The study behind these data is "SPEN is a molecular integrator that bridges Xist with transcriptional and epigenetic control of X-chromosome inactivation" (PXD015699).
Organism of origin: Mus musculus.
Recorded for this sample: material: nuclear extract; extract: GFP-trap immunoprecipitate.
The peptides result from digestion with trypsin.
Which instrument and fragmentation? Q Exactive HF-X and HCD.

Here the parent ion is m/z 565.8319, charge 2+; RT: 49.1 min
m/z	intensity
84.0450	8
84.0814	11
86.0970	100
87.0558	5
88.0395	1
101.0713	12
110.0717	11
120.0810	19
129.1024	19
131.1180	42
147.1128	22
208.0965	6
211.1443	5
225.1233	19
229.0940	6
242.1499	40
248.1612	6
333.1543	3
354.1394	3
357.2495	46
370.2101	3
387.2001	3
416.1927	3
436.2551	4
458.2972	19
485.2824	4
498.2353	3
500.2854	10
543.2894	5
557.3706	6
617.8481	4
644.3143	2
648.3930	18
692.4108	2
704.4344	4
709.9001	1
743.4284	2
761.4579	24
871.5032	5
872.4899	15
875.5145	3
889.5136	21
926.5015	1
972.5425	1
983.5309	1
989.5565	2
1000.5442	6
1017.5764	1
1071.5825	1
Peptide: LQQGFVTPLK
Confidence: 0.99
Other contenders: none close
Elemental formula: C53H87N13O14 | Calculated mass: 1129.6495 Da | Precursor mass error: -0.3 ppm | Intensity explained: 75% | Cleavages seen: 8 of 9 | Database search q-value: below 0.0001 | Protein: Targeting protein for Xklp2 (Tpx2, A2APB8) | Organism: Mus musculus | Order not fixed by the main ion series: P8-L9
Assignments: 86.10 imm(L/I), 357.25 y3, 242.15 b2, 761.46 y7, 147.11 y1, 889.51 y8, 129.10 y1-H2O, 225.12 b2-NH3, 458.30 y4, 120.08 imm(F), 872.49 y8-NH3, 101.07 imm(Q), 84.08 imm(K-NH3), 500.29 y9-H2O^2, 84.05 imm(Q-NH3), 1000.54 y9-NH3, 557.37 y5, 211.14 internal PL, 871.50 y8-H2O, 436.26 y8-H2O^2, 704.43 y6, 370.21 b3, 333.15 internal QGF, 1017.58 y9